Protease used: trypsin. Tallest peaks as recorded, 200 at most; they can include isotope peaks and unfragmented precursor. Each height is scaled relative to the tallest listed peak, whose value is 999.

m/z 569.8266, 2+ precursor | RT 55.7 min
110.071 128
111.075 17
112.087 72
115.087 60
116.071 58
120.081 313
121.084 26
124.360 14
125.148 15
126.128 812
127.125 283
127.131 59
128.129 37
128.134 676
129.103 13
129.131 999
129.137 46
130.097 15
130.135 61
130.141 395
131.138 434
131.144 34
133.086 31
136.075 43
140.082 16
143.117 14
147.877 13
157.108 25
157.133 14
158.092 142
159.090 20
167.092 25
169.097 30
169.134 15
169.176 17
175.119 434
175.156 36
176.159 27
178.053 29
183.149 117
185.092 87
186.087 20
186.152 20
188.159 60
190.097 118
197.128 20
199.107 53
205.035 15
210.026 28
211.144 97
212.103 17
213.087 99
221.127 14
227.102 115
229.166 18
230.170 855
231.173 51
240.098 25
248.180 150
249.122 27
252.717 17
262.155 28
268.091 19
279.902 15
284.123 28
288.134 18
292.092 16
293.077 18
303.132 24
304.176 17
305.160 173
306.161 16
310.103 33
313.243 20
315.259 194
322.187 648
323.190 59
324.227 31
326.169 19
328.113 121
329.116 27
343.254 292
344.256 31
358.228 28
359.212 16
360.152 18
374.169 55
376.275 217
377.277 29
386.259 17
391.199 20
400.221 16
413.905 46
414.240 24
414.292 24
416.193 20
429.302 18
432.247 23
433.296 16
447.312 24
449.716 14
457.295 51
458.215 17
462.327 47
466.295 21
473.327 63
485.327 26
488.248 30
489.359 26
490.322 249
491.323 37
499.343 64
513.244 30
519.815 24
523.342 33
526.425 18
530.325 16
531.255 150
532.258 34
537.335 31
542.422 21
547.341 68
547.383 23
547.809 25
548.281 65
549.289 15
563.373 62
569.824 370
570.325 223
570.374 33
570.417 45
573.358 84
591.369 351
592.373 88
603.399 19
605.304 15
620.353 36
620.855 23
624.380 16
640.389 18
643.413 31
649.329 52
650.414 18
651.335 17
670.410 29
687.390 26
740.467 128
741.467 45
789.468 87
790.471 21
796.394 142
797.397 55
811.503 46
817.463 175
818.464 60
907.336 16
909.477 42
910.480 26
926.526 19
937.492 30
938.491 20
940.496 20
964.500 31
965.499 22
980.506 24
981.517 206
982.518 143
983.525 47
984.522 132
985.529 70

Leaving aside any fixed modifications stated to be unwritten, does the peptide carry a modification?
Yes, this peptide carries a TMT 6/10/11-plex tag on the N-terminus.

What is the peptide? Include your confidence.
[TMT6plex]-IFTPEFR
Match confidence: 0.95

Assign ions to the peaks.
112.087 (immonium R-NH3), 120.081 (immonium F), 121.084 (immonium F M+1), 126.128 (reporter), 127.125 (reporter), 127.131 (reporter), 128.129 (reporter), 128.134 (reporter), 129.131 (reporter), 129.137 (reporter), 130.135 (reporter), 130.141 (reporter), 131.138 (reporter), 131.144 (reporter), 157.108 (y1-H2O), 158.092 (y1-NH3), 175.119 (y1), 199.107 (internal TP), 221.127 (internal FT-CO), 227.102 (internal PE), 230.170 (tag ion), 231.173 (tag ion M+1), 249.122 (internal FT), 304.176 (y2-H2O), 305.160 (y2-NH3), 306.161 (y2-NH3 M+1), 315.259 (a1), 322.187 (y2), 323.190 (y2 M+1), 343.254 (b1), 344.256 (b1 M+1), 374.169 (internal PEF), 462.327 (a2), 490.322 (b2), 491.323 (b2 M+1), 531.255 (y4-NH3), 532.258 (y4-NH3 M+1), 548.281 (y4), 549.289 (y4 M+1), 563.373 (a3), 569.824 (precursor++), 570.325 (precursor++ M+1), 573.358 (b3-H2O), 591.369 (b3), 592.373 (b3 M+1), 649.329 (y5), 670.410 (b4-H2O), 789.468 (a5), 790.471 (a5 M+1), 796.394 (y6), 797.397 (y6 M+1), 817.463 (b5), 818.464 (b5 M+1)